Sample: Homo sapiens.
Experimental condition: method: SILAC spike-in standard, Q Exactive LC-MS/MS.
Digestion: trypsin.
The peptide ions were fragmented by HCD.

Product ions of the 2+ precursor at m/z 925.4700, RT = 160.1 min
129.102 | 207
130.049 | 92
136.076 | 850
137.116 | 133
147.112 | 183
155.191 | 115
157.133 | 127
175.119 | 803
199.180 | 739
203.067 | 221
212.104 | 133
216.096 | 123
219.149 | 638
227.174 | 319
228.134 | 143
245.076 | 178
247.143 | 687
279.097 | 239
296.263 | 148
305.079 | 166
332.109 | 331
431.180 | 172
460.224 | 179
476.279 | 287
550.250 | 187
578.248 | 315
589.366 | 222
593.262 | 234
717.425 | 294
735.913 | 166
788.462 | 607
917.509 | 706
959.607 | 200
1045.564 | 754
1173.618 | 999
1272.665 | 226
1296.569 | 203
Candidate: VFSDEVQQQ(+0.98)AQLSTIR (very likely)
Modifications: deamidation on Q9; Precursor error: +2.0 ppm; Bond coverage: 10 of 15; Source protein: Eukaryotic translation initiation factor 3 subunit L (EIF3L, Q9Y262); Protein positions: 446-461
Fragment matches:
1173.62: y10
175.12: y1
1045.56: y9
917.51: y8
247.14: b2
219.15: a2
788.46: y7
332.11: internal-SDE
578.25: b5
717.43: y6
476.28: y4
589.37: y5
203.07: internal-SD
550.25: a5
245.08: internal-DE
228.13: internal-VQ